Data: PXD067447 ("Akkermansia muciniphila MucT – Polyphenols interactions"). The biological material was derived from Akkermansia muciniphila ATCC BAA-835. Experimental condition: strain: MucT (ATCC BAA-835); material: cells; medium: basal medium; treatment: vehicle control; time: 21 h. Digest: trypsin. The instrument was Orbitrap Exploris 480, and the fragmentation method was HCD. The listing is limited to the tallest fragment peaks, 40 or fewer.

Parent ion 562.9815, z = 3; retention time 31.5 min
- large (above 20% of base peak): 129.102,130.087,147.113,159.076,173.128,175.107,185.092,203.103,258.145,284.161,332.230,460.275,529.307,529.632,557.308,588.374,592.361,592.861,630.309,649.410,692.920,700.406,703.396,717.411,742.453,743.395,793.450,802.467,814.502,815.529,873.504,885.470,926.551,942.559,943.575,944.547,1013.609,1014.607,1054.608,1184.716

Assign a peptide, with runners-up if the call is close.
TGEDKVIAAVDKALEK (99%)

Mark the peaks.
703.396 → y6
130.087 → y1-NH3
129.102 → y1-H2O
630.309 → b6
873.504 → y8
944.547 → y9
885.470 → b9
147.113 → y1
802.467 → y7
588.374 → y5
159.076 → b2
258.145 → y2-H2O
743.395 → b7
529.307 → y10++
793.450 → y15++
700.406 → y13++
460.275 → y4
557.308 → precursor-NH3+++

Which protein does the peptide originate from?
Uncharacterized protein (Amuc_0126, B2ULS6), residues 726 to 741.